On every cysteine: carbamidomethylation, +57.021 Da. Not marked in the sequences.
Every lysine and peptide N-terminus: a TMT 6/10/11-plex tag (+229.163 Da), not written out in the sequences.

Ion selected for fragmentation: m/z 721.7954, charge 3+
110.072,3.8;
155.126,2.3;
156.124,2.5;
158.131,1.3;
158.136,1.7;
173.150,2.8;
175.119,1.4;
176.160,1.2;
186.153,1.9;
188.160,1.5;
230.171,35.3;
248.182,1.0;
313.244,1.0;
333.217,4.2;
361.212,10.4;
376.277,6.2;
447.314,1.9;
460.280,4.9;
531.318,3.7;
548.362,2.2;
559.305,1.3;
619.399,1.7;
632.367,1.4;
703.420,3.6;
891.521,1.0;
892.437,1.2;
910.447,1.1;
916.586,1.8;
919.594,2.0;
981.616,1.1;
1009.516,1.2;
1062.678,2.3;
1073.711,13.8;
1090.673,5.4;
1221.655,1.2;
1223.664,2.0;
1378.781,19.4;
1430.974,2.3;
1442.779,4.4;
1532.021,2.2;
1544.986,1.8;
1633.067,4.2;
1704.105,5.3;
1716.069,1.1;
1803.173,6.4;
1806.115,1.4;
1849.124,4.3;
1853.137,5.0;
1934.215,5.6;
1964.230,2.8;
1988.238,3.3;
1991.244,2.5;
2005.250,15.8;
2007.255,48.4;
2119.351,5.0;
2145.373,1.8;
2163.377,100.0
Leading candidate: MVATTKPKATAK, probability 0.99
Modifications: only the fixed ones
Share of listed intensity explained: 57%
Backbone bonds with an ion: 10 of 11
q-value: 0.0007
Source protein: Nucleolar and coiled-body phosphoprotein 1 (NOLC1, Q14978)
Residues: 441-452
Taxon: Homo sapiens
Observed mass: 2162.364 Da
Order taken from the database: P7-K8
Peak labels: 376.28 is y1+, 447.31 is y2+, 548.36 is y3+, 619.40 is y4+, 1073.71 is y6+, 1430.97 is y7+, 1532.02 is y8+, 1633.07 is y9+, 1704.11 is y10+, 1803.17 is y11+, 361.21 is b1+, 460.28 is b2+, 531.32 is b3+, 632.37 is b4+, 1090.67 is b6+, 1544.99 is b8+, 333.22 is a1+, 1062.68 is a6+, 2163.38 is precursor+, 230.17 is tag ion

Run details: Taxonomy: Homo sapiens. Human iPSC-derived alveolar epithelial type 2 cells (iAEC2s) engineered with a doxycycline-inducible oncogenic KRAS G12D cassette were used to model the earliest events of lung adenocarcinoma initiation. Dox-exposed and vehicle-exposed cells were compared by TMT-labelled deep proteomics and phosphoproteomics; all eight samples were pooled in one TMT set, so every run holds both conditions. Experimental condition: strain: iPSC line with NKX2-1 GFP and SFTPC tdTomato reporters; material: iPSC-derived alveolar epithelial type 2 cells; genotype: doxycycline-inducible KRAS G12D in AAVS1; extract: whole proteome; tmt mix: doxycycline vs vehicle. Proteins were digested with trypsin. The peptides were measured on Q Exactive HF-X. Note that fragments of known charge are reported as if singly charged.